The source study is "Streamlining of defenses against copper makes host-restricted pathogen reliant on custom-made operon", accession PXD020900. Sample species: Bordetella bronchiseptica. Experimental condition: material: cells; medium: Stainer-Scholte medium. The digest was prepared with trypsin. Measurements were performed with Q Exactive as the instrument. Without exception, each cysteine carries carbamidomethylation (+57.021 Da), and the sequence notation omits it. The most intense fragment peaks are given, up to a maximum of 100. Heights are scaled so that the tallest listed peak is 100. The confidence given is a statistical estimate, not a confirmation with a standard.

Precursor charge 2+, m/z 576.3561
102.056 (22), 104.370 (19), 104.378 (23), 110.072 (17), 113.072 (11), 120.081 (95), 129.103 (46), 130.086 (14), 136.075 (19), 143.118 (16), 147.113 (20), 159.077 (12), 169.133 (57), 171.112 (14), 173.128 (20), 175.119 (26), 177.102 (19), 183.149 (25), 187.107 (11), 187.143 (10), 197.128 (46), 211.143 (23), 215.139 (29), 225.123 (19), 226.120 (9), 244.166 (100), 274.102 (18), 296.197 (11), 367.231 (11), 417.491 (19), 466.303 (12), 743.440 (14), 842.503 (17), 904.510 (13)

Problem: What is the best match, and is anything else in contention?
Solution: IPVVAVTLDPK (99%)

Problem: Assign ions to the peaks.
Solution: y1-H2O = 129.103 | y1-NH3 = 130.086 | y1 = 147.113 | a2 = 183.149 | b2 = 211.143 | y2 = 244.166 | int. PVV = 296.197 | int. PVVA = 367.231 | int. PVVAV = 466.303 | y7 = 743.440 | y8 = 842.503